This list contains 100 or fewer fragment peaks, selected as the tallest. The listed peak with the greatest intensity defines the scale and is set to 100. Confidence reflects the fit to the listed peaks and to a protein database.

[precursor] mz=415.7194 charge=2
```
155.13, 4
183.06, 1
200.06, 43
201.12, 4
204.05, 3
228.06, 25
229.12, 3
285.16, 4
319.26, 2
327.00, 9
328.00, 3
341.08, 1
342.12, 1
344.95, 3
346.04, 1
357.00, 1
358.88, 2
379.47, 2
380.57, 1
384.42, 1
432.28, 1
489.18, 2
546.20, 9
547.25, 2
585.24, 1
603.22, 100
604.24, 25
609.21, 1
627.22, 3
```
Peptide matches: none found
Neutral mass: 829.424 Da

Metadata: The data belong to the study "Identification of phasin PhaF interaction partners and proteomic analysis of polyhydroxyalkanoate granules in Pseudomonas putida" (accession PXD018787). Sample source (organism): Pseudomonas putida KT2440. Conditions of this sample: strain: KT2440; material: PHA granules; medium: M63 nitrogen-limited minimal medium with 15 mM sodium octanoate; time: 24 hours; extract: glycerol gradient granule isolation. Digestion: trypsin. Run on LTQ Orbitrap Velos, fragmented with CID. Fragment tolerance: 0.5 m/z.